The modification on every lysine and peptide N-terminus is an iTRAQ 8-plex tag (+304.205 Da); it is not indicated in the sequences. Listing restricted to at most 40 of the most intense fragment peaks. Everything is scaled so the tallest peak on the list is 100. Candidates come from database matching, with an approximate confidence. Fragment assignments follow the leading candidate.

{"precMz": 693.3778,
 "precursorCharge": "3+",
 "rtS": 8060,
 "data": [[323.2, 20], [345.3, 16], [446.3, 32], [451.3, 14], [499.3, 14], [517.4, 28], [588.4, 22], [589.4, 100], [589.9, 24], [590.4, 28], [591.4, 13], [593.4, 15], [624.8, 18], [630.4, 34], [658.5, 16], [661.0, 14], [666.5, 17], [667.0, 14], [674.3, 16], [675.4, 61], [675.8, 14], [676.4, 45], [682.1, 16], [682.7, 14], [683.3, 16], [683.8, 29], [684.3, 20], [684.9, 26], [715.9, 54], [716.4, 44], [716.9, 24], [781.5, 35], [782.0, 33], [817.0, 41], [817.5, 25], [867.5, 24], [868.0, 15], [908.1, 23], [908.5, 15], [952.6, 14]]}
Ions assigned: 345.3 is y3+, 446.3 is y4+, 517.4 is y5+, 630.4 is y6+, 451.3 is y9++, 589.4 is b9++, 624.8 is b10++, 675.4 is b11++, 781.5 is b13++, 817.0 is b14++, 867.5 is b15++, 952.6 is b17++, 499.3 is y5-H2O+, 666.5 is b11-H2O++, 715.9 is b12-H2O++, 908.1 is b16-H2O++
Sequences that fit:
* ISVMGGEQAATVLATVAR (confidence 90%)
Mods: only the fixed ones
Molecular formula: C82[13C]7H156N25[15N]O28S
Monoisotopic mass: 2077.1508 Da
Mass error: -18.9 ppm
Explained intensity: 50%
Cleavages seen: 8 of 17
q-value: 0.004
Organism: Rattus norvegicus

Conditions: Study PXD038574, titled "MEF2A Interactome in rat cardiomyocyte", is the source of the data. The sample under study is from Rattus norvegicus. Conditions of this sample: strain: Sprague Dawley; material: primary neonatal cardiomyocytes; treatment: anti-Flag immunoprecipitation; medium: DMEM/F12 with 10% fetal bovine serum; mixed conditions: 3 Flag-MEF2A transfected and 3 non-transfected control IPs. Protein cleavage by trypsin. Spectra were acquired by CID fragmentation; the instrument was Orbitrap Fusion. Fragment masses are of low resolution, good to about 0.5 m/z.